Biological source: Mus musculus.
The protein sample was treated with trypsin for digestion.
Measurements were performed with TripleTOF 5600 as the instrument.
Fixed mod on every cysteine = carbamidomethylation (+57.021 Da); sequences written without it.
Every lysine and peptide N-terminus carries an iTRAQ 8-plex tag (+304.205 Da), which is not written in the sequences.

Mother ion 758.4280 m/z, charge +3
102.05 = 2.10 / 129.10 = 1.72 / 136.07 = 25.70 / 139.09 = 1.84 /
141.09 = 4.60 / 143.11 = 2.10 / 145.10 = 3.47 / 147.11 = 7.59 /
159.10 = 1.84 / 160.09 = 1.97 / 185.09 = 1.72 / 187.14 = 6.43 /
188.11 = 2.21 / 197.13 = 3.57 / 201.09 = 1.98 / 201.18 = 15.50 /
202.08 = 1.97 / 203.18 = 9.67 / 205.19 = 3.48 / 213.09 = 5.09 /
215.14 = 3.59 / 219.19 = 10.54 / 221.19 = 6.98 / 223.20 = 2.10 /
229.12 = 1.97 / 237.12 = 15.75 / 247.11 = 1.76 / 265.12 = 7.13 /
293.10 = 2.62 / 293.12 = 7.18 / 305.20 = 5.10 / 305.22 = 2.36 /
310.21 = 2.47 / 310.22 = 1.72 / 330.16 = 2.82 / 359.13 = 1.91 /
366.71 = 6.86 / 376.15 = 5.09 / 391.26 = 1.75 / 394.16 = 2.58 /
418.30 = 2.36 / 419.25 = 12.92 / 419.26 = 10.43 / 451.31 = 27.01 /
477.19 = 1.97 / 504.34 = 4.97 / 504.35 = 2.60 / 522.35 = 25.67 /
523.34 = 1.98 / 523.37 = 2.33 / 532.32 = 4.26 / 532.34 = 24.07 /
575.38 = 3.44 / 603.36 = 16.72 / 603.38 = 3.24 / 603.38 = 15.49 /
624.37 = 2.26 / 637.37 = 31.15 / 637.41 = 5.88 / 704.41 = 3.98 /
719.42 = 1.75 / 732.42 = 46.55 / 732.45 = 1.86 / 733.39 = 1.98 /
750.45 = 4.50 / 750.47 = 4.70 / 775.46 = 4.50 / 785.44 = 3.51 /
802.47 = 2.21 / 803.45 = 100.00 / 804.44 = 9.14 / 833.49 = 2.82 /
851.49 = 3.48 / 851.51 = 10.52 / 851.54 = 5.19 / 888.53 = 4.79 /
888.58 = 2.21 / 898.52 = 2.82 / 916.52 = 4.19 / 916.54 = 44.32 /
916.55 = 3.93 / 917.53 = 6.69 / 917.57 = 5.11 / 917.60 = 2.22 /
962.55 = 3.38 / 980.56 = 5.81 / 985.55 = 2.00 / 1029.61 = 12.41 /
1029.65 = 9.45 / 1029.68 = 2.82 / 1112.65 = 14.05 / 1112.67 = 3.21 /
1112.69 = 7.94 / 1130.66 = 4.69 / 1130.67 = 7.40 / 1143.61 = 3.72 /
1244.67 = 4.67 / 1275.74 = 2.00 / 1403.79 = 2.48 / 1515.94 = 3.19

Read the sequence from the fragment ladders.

The precursor has m/z 758.4280 and charge 3+, which gives a neutral mass of 2272.262 Da.

The y ions, taken from the C-terminus, build up from water plus a proton (19.018):
y1 451.31: +432.29 = K(+304.21)
y2 522.35: +71.04 = A
y3 637.37: +115.02 = D
y5 851.51: +214.14 = a gap consistent with L/I + T
y6 980.56: +129.05 = E
y7 1143.61: +163.05 = Y
y8 1244.67: +101.06 = T
The whole peptide (MH+) lies 1028.60 above the last y ion, matching an open gap

The b series is read from the N-terminus and starts from a proton (1.007):
b1 419.26: +418.25 = N with the terminal +304.21
b2 532.34: +113.08 = L/I
b3 603.38: +71.04 = A
b4 732.42: +129.04 = E
b5 803.45: +71.03 = A
b6 916.54: +113.09 = L/I
b7 1029.61: +113.07 = L/I
b8 1130.67: +101.06 = T

Result: NLAEALLTYE[214.14 Da]DAK, incomplete where a mass is shown. L is written for L/I.

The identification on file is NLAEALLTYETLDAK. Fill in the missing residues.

Gap 214.14 -> TL (214.132)
The peptide's calculated mass is 2272.278 Da.

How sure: firm
Assigned peaks: 102.05 (imm. E); 136.07 (imm. Y); 187.14 (int(LT-CO)); 197.13 (int(LT-H2O)); 215.14 (int(LT)); 237.12 (int(TY-CO)); 265.12 (int(TY)); 376.15 (int(TYE-H2O)); 391.26 (a1); 394.16 (int(TYE)); 419.26 (b1); 451.31 (y1); 504.35 (a2); 522.35 (y2); 532.34 (b2); 575.38 (a3); 603.38 (b3); 637.37 (y3); 732.42 (b4); 732.45 (y4-H2O); 750.47 (y4); 775.46 (a5); 785.44 (b5-H2O); 803.45 (b5); 833.49 (y5-H2O); 851.51 (y5); 898.52 (b6-H2O); 916.54 (b6); 962.55 (y6-H2O); 980.56 (y6); 1029.61 (b7); 1112.67 (b8-H2O); 1130.67 (b8); 1143.61 (y7); 1244.67 (y8); 1275.74 (b9-H2O)